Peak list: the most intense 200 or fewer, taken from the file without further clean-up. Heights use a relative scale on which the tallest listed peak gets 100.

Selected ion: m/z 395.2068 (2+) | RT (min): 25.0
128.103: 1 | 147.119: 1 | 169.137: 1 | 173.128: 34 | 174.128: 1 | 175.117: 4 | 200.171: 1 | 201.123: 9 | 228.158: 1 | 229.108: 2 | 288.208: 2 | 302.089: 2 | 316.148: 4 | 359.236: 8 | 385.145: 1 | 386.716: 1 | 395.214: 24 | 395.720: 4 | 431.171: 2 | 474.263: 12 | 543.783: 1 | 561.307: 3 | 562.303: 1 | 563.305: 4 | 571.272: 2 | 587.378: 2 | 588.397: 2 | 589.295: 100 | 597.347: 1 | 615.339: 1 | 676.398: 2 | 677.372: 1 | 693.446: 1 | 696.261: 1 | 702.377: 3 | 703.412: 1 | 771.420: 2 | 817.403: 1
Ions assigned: 175.12 y1, 288.21 y2, 359.24 y3, 474.26 y4, 589.30 y5, 702.38 y6, 201.12 b2, 316.15 b3, 431.17 b4, 571.27 y5-H2O, 173.13 a2
Matches:
- SLDDALR | 0.99
Mods: none
Formula: C32H56N10O13
Monoisotopic mass: 788.4028 Da
Bonds covered: 6 of 6
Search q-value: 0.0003
Order not fixed by the main ion series: none

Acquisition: The enzyme used for digestion was trypsin.